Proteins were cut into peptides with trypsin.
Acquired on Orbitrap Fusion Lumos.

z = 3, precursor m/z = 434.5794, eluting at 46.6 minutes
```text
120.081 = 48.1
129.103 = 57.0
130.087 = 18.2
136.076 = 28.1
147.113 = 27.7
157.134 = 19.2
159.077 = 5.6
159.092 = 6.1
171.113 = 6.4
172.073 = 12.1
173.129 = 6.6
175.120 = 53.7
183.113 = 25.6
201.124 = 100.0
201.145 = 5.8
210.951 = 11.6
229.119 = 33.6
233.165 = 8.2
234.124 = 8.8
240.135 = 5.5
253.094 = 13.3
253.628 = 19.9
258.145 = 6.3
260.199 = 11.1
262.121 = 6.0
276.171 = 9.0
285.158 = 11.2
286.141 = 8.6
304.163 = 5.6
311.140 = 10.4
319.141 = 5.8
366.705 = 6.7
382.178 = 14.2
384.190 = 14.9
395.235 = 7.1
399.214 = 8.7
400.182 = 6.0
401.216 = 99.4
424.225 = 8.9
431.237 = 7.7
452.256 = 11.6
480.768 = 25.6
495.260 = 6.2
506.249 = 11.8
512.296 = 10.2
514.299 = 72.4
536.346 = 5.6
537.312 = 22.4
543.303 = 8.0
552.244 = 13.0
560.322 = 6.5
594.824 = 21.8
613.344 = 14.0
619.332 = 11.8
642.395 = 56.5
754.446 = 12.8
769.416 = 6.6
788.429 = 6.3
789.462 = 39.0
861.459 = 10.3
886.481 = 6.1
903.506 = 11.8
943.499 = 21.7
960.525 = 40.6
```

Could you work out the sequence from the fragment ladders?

Neutral mass 1300.716 Da (precursor m/z 434.5794, 3+).

The y-ion series, read from the C-terminus, with a start of 19.018 (water plus a proton):
y1 175.120: +156.102 = R
y2 304.163: +129.043 = E
y3 401.216: +97.053 = P
y4 514.299: +113.083 = L/I
y5 642.395: +128.096 = K
y6 789.462: +147.067 = F
y7 903.506: +114.044 = N
y8 960.525: +57.019 = G
Delta mass, final y ion to intact peptide (MH+): 341.20 = a stretch of undetermined residues

b ladder from the N-terminus, baseline proton = 1.007:
b2 229.119: +228.112 = possibly D + L/I, or E + V, or M + P (order not shown)
b(n) 788.429: +559.310 = a stretch of undetermined residues

Joining the ladders at b 229.119 and y 960.525: 113.09 = L/I

Partial sequence: [228.112]LGNFKLPER. L stands for leucine or isoleucine, which have the same mass.

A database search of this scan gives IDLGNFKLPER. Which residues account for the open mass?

The gap of 228.112 is ID, calculated 228.111.
The peptide's calculated mass is 1300.714 Da.

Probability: 0.99
Fragment matches: 120.081 imm. F, 171.113 LG internal, 172.073 GN internal, 175.120 y1+, 201.124 a2+, 229.119 b2+, 234.124 NF-CO internal, 262.121 NF internal, 276.171 FK internal, 285.158 LGN internal, 286.141 DLG internal, 304.163 y2+, 319.141 GNF internal, 384.190 y3-NH3+, 395.235 y6++, 400.182 DLGN internal, 401.216 y3+, 452.256 y7++, 480.768 y8++, 495.260 b5-H2O+, 514.299 y4+, 537.312 y9++, 594.824 y10++, 642.395 y5+, 788.429 b7+, 789.462 y6+, 886.481 y7-NH3+, 903.506 y7+, 943.499 y8-NH3+, 960.525 y8+